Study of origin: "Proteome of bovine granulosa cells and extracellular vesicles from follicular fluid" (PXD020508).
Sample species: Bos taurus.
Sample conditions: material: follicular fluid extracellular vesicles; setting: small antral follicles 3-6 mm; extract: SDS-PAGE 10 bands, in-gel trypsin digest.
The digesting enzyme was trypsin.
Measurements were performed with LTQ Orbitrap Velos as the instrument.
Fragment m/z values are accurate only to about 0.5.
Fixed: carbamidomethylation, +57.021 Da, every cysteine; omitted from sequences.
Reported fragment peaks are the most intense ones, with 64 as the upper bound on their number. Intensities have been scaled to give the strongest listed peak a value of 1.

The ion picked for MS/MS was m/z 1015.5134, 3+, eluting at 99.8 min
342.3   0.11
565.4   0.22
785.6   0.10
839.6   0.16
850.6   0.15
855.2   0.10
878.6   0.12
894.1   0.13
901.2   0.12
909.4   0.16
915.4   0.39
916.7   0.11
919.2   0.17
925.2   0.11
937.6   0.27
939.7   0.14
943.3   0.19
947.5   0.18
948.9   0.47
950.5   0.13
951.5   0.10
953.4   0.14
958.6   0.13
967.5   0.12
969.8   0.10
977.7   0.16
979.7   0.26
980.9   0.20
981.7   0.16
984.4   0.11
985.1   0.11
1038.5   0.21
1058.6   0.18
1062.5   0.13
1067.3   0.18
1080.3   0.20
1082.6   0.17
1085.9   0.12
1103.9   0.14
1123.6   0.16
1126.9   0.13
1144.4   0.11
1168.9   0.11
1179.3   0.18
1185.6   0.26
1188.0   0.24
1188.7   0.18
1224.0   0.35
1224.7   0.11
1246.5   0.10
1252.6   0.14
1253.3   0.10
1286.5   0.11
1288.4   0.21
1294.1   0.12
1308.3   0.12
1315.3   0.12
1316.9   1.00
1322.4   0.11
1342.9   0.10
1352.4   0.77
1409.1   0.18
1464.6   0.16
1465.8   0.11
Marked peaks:
- 342.3: b3
- 839.6: y8
- 950.5: y9-NH3
- 967.5: y9
- 1038.5: y10
- 1067.3: y19++
- 1103.9: b20++
- 1185.6: y11
- 1252.6: y22++
- 1288.4: y23++
- 1316.9: y24++
- 1352.4: y25++
- 1409.1: y26++
Proposed peptide: NNLAGAEELFARKFNALFAQGNYSEAAK
Confidence: very strong
Mods: none | Theoretical neutral mass: 3043.5152 Da | Explained intensity: 31% | Backbone bonds with an ion: 10 of 27 | Species: Bos taurus | Order not shown by the fragments: E7-L9, F10-L17, G21-K28